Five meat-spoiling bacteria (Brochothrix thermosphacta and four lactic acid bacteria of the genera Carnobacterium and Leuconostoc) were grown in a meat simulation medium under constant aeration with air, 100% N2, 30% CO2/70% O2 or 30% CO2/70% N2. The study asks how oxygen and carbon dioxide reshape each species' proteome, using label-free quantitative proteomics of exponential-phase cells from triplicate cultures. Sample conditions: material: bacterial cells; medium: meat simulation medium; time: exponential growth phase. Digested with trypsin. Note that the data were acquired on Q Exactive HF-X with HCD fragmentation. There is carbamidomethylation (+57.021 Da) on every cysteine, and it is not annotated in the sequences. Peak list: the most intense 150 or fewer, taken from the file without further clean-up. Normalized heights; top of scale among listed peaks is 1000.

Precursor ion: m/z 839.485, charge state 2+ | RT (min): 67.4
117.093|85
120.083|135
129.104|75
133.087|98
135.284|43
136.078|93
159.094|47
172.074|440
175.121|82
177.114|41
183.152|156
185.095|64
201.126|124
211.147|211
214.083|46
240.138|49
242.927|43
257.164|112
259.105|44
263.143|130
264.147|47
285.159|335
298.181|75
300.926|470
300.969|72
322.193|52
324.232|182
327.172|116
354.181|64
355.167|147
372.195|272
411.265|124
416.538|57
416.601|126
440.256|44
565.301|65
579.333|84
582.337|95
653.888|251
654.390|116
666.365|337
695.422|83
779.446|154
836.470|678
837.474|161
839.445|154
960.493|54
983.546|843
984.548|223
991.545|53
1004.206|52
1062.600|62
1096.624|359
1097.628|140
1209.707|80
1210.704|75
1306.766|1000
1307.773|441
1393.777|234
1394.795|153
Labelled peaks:
- Imm-F, 120.083
- b2, 172.074
- y1, 175.121
- PL-CO internal, 183.152
- SP internal, 185.095
- IS internal, 201.126
- PL internal, 211.147
- a3, 257.164
- b3, 285.159
- ISP internal, 298.181
- y2, 322.193
- PLL internal, 324.232
- b4-H2O, 354.181
- b4-NH3, 355.167
- b4, 372.195
- ISPL internal, 411.265
- b6-NH3, 565.301
- y5, 579.333
- b6, 582.337
- y12++, 653.888
- y12++ iso1, 654.390
- y6, 666.365
- b7, 695.422
- y7, 779.446
- y8, 836.470
- y8 iso1, 837.474
- y9, 983.546
- y9 iso1, 984.548
- y10, 1096.624
- y10 iso1, 1097.628
- y11, 1209.707
- y11 iso1, 1210.704
- y12, 1306.766
- y12 iso1, 1307.773
- y13, 1393.777
Call: GNISPLLFGLSSGIFR (prob. 99%)
Modifications: none; Chemical formula: C78H124N20O21; Share of listed intensity explained: 78%; From protein: TPM domain-containing protein (RAK27_04940, A0AAW9K3P4); Location: 230-245; Organism: Carnobacterium maltaromaticum; Neutral mass: 1676.955 Da; Residues whose order the peaks leave open: G1-N2, S12-I14